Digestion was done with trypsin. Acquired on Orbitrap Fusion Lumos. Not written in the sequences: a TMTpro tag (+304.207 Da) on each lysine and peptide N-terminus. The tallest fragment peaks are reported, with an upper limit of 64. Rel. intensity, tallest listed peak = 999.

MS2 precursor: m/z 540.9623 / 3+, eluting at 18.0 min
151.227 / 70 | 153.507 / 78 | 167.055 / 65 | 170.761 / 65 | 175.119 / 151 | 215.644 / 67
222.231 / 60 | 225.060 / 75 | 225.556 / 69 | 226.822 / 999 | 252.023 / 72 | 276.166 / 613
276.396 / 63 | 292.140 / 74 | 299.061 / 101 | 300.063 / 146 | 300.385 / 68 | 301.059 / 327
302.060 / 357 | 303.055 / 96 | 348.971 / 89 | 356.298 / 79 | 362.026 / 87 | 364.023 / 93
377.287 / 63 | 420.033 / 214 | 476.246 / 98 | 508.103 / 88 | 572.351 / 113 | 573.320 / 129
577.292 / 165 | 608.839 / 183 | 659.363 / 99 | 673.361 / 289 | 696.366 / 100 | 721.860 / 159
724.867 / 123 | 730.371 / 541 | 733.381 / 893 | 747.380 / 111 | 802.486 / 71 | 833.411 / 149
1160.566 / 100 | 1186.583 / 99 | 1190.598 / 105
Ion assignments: 175.119 y1, 276.166 y2, 476.246 y4, 577.292 y5, 833.411 y7, 1160.566 y10, 573.320 b7^2+, 608.839 b8^2+, 673.361 b9^2+, 572.351 b2-NH3
Possible peptides:
* RQAQQQTAETR - 0.99
PTMs: only the fixed ones
Calculated mass: 1619.8664 Da
Intensity explained: 25%
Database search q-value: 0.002